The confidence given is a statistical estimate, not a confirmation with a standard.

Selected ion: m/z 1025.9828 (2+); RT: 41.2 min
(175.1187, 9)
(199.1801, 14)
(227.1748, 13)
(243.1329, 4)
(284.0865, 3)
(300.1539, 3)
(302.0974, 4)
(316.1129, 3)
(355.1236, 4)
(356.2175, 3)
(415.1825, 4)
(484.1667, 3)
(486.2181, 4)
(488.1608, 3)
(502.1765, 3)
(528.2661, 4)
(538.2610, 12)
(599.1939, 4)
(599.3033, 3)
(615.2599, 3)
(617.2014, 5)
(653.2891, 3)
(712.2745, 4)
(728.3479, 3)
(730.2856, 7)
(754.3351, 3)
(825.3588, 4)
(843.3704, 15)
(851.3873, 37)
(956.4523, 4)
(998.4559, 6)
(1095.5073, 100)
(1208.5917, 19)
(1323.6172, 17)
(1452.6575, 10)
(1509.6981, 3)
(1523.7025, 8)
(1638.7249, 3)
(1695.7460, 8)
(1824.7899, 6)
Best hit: ILEGDAEDLPFPTDTFDR, 0.99
Modified residues: none | Share of listed intensity explained: 88% | Backbone bonds with an ion: 14 of 17 | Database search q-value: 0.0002 | Neutral mass: 2049.951 Da | Residues whose order the peaks leave open: T15-D17
Fragment matches:
(175.1187, 9) y1
(199.1801, 14) a2
(227.1748, 13) b2
(243.1329, 4) internal LE
(284.0865, 3) internal EGD-18
(300.1539, 3) internal LEG
(302.0974, 4) internal EGD
(316.1129, 3) internal DAE
(355.1236, 4) ?
(356.2175, 3) b3
(415.1825, 4) internal LEGD
(484.1667, 3) ?
(486.2181, 4) ?
(488.1608, 3) ?
(502.1765, 3) ?
(528.2661, 4) b5
(538.2610, 12) y4
(599.1939, 4) ?
(599.3033, 3) b6
(615.2599, 3) ?
(617.2014, 5) ?
(653.2891, 3) y5
(712.2745, 4) ?
(728.3479, 3) b7
(730.2856, 7) ?
(754.3351, 3) y6
(825.3588, 4) b8-18
(843.3704, 15) b8
(851.3873, 37) y7
(956.4523, 4) b9
(998.4559, 6) y8
(1095.5073, 100) y9
(1208.5917, 19) y10
(1323.6172, 17) y11
(1452.6575, 10) y12
(1509.6981, 3) ?
(1523.7025, 8) y13
(1638.7249, 3) y14
(1695.7460, 8) y15
(1824.7899, 6) y16

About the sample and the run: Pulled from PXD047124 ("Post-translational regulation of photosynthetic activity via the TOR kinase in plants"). Organism of origin: Nicotiana benthamiana. The peptides come from proteins digested with trypsin. Instrument: Q Exactive; fragmentation: HCD.